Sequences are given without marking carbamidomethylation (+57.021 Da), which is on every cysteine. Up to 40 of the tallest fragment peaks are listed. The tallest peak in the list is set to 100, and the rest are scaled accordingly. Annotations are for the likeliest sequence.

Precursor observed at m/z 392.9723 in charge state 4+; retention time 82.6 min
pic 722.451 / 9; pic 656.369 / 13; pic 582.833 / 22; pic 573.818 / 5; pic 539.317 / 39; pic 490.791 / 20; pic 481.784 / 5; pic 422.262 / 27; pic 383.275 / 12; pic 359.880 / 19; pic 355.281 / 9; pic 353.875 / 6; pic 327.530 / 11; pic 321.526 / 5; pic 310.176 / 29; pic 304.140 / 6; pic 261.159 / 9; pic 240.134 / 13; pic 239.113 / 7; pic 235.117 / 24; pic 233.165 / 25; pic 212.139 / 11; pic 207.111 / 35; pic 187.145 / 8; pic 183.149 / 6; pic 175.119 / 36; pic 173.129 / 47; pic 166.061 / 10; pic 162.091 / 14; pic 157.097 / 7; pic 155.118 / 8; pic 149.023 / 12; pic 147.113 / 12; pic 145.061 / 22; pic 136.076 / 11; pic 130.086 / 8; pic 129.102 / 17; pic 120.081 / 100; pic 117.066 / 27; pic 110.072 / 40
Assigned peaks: {"H immonium": 110.072, "a(2)": 117.066, "F immonium": 120.081, "y(3)³⁺": 130.086, "b(2)": 145.061, "y(1)": 175.119, "int IF-CO": 233.165, "int PH": 235.117, "int HT": 239.113, "b(3)-H2O": 240.134, "int IF": 261.159, "y(8)³⁺": 327.530, "y(9)³⁺": 359.880, "y(7)²⁺": 422.262, "y(8)-H2O²⁺": 481.784, "y(8)²⁺": 490.791, "y(9)²⁺": 539.317, "y(10)²⁺": 582.833, "y(11)²⁺": 656.369}
Top candidate: GSIFSPHTILQGRR (confident, 99%)
Mods: none
Theoretical neutral mass: 1567.8583 Da
Bond coverage: 8 of 13
Taxon: Leishmania tarentolae
Order not fixed by the main ion series: G1-S2, T8-Q11, G12-R13

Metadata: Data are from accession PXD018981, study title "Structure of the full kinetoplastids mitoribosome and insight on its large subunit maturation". The study covers Leishmania tarentolae and Trypanosoma cruzi cruzi. Enzyme: trypsin. Peptides were fragmented with HCD and the spectra were recorded on Q Exactive.